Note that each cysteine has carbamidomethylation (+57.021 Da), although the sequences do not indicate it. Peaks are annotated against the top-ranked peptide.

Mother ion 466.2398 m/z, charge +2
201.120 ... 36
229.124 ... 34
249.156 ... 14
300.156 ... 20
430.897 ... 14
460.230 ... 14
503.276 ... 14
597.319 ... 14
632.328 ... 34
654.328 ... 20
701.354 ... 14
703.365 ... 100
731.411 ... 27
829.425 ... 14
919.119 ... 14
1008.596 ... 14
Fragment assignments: 201.120 (a2) | 300.156 (b3) | 503.276 (y4) | 632.328 (y5) | 703.365 (y6)
Shortlist:
1. DLAEENLK, probability 90%
Chemical formula: C39H66N10O16 | Monoisotopic mass: 930.4658 Da | Bond coverage: 3 of 7 | Taxon: Mus musculus

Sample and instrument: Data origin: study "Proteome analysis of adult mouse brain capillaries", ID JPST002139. The sample derives from Mus musculus. Sample conditions: time: adult. Proteins were cut into peptides with trypsin. Which instrument? TripleTOF 5600.